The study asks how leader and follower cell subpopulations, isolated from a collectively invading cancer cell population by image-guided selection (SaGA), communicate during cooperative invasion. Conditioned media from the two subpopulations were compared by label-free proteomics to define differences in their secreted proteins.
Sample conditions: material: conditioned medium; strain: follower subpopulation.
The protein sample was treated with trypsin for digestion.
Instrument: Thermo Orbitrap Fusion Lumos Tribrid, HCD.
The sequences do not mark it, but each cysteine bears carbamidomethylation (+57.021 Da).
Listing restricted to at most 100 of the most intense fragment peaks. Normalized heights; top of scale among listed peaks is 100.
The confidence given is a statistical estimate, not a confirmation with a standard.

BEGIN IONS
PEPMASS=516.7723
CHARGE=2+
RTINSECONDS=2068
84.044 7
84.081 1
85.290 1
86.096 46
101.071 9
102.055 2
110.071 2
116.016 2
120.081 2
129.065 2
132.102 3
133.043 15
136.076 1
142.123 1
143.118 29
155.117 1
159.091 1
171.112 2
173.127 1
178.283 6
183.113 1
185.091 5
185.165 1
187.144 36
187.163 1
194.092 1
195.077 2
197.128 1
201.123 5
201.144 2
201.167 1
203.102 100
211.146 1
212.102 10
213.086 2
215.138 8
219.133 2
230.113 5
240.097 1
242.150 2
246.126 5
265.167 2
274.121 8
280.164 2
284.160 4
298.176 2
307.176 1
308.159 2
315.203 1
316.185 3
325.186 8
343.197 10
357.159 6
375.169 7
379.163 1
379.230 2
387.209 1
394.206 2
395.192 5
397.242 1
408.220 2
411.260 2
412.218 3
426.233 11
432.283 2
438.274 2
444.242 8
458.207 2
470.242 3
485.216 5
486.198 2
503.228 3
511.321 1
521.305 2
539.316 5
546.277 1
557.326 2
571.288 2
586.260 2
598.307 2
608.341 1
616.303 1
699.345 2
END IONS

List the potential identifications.
TIQTICLPS
Confidence: 99%
Next best: nothing close

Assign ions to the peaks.
imm. Q-NH3 = 84.044, imm. L/I = 86.096, imm. Q = 101.071, imm. C(cam) = 133.043, y(2)-H2O = 185.091, a(2) = 187.144, b(2)-H2O = 197.128, y(2) = 203.102, internal LP = 211.146, internal QT-H2O = 212.102, b(2) = 215.138, internal QT = 230.113, internal IQ = 242.150, internal IC-CO = 246.126, internal IC = 274.121, y(3)-H2O = 298.176, a(3) = 315.203, y(3) = 316.185, b(3)-H2O = 325.186, b(3) = 343.197, internal TIC-H2O = 357.159, internal TIC = 375.169, b(4)-H2O = 426.233, b(4) = 444.242, y(4)-H2O = 458.207, internal QTIC = 503.228, b(5)-H2O = 539.316, b(5) = 557.326, y(5)-H2O = 571.288, b(6)-H2O = 699.345